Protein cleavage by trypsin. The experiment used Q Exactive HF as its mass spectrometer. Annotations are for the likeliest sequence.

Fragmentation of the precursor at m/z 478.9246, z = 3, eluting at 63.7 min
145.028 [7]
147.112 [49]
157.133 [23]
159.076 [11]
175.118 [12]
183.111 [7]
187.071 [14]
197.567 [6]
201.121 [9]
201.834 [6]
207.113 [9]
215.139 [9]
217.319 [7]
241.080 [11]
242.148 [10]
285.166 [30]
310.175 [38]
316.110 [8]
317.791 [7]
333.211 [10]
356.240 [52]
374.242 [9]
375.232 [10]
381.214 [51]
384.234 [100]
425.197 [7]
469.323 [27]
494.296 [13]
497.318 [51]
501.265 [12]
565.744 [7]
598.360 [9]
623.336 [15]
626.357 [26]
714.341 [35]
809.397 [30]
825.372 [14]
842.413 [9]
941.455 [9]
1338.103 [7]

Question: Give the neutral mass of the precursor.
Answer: The m/z less the proton mass (1.00728), all multiplied by 3, is 1433.752 Da.

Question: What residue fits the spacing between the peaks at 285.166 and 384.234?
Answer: The difference is 99.068, which corresponds to valine (V), residue mass 99.068.

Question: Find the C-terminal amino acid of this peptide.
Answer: Lysine, K.

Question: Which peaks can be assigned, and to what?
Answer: 147.112 y1+; 310.175 y2+; 381.214 y3+; 494.296 y4+; 623.336 y5+; 809.397 y7+; 285.166 b2+; 384.234 b3+; 497.318 b4+; 626.357 b5+; 356.240 a3+; 469.323 a4+; 159.076 internal EG-CO; 187.071 internal EG

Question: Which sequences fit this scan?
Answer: RQVLEGEEIAYK (confidence 99%)

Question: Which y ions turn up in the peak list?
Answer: y1, y2, y3, y4, y5 and y7.

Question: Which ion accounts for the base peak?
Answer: m/z 384.234 represents b3+, namely the first 3 residues (RQV), charge 1+.

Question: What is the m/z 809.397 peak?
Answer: At m/z 809.397 the ion is y7+, which denotes the last 7 residues (GEEIAYK), charge 1+.

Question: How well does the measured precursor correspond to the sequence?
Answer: Taking 478.9244 as the calculated m/z, the error equals +0.4 ppm.